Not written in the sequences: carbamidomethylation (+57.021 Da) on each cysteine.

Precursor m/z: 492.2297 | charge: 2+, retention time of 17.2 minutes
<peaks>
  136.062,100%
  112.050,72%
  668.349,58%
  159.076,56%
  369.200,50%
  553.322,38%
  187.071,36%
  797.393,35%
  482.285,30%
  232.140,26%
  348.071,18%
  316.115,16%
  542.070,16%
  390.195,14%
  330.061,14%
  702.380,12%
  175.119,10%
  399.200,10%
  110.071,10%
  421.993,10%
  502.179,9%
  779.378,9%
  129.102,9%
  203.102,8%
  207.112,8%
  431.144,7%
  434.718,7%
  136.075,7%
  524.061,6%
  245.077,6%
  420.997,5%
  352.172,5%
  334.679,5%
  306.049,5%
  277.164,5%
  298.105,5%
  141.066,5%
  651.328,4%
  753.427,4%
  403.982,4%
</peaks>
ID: DAEDAIHGR (confidence 0.99)
Elemental formula: C39H62N14O16; Theoretical neutral mass: 982.4468 Da; Backbone bonds with an ion: 8 of 8; Precursor neutral mass: 982.445 Da
Matched peaks: 110.071 = immonium H, 159.076 = a2, 175.119 = y1, 187.071 = b2, 232.140 = y2, 245.077 = int(ED), 277.164 = y5^2, 298.105 = b3-18, 316.115 = b3, 334.679 = y6^2, 352.172 = y3-17, 369.200 = y3, 390.195 = y7-18^2, 399.200 = y7^2, 431.144 = b4, 434.718 = y8^2, 482.285 = y4, 502.179 = b5, 553.322 = y5, 651.328 = y6-17, 668.349 = y6, 779.378 = y7-18, 797.393 = y7

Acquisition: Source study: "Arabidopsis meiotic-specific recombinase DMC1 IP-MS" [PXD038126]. organism=Arabidopsis thaliana. Sample details: treatment: anti-FLAG immunoprecipitation. Proteins were cut into peptides with trypsin. Which instrument and fragmentation? Orbitrap Fusion Lumos and HCD.